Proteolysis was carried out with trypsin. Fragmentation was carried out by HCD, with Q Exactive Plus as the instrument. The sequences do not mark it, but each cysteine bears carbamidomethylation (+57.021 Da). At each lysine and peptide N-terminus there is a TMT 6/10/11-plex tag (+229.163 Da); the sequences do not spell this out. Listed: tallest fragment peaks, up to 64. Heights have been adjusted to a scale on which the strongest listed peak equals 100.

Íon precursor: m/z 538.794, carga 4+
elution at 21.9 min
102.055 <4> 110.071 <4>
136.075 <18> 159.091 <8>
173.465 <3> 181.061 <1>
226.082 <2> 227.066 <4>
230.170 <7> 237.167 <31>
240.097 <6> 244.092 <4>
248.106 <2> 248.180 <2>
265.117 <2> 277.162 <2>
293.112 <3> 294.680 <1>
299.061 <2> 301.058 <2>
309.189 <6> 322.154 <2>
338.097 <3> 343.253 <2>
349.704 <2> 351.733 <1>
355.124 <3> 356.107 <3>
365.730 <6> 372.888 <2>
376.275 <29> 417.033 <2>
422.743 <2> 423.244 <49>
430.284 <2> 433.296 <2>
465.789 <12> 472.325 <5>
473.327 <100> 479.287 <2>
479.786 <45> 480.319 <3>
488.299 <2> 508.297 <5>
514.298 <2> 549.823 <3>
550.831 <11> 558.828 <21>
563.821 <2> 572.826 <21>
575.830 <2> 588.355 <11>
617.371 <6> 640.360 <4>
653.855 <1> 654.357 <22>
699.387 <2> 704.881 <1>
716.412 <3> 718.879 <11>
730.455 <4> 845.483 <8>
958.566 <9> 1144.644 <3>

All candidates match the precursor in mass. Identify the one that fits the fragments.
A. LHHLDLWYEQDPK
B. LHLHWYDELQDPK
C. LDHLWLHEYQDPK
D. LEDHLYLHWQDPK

Which one? A, LHHLDLWYEQDPK. b and y ions matched: 19 for A, 11 for B, 10 for C and 8 for D.

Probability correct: 99%
Fragment annotation:
102.055,imm(E)
110.071,imm(H)
136.075,imm(Y)
159.091,imm(W)
230.170,cleaved tag
237.167,y2 2+
244.092,int QD
265.117,int YE-CO
293.112,int YE
294.680,y3 2+
309.189,b3 2+
343.253,b1
349.704,y4-H2O 2+
365.730,b4 2+
376.275,y1
423.244,b5 2+
473.327,y2
479.786,b6 2+
563.821,b7-H2O 2+
572.826,b7 2+
588.355,y3
617.371,b3
654.357,b8 2+
699.387,y4-NH3
716.412,y4
718.879,b9 2+
730.455,b4
845.483,b5
958.566,b6
1144.644,b7